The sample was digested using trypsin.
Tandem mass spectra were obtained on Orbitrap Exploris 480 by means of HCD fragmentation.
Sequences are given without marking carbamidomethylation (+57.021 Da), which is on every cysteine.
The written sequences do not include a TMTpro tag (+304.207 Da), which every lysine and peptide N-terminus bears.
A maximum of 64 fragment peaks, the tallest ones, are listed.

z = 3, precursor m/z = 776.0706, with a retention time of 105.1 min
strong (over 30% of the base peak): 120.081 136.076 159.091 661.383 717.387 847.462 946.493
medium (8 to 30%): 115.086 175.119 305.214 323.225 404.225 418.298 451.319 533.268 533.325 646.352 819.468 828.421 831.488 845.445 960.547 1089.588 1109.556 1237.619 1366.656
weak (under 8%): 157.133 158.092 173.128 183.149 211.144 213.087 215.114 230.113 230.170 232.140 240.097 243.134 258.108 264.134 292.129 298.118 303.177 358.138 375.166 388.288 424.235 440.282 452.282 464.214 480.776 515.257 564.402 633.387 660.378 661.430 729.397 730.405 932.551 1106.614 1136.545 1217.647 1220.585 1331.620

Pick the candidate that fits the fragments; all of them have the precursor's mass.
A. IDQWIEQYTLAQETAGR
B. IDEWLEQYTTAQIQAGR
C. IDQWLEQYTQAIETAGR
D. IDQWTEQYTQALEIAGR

C, which is IDQWLEQYTQAIETAGR.

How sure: near certain, 99%
Fragment annotation:
175.119	y1
232.140	y2
303.177	y3
404.225	y4
533.268	y5
646.352	y6
717.387	y7
845.445	y8
946.493	y9
1109.556	y10
1237.619	y11
1366.656	y12
418.298	b1
533.325	b2
661.383	b3
847.462	b4
960.547	b5
1089.588	b6
1217.647	b7
158.092	y1-17
215.114	y2-17
515.257	y5-18
828.421	y8-17
1220.585	y11-17
633.387	a3
819.468	a4
932.551	a5
230.113	internal TQ
240.097	internal EQ-18
243.134	internal LE
258.108	internal EQ
264.134	internal QY-28
292.129	internal QY
464.214	internal YTQA
136.076	immonium Y
159.091	immonium W
305.214	intact tag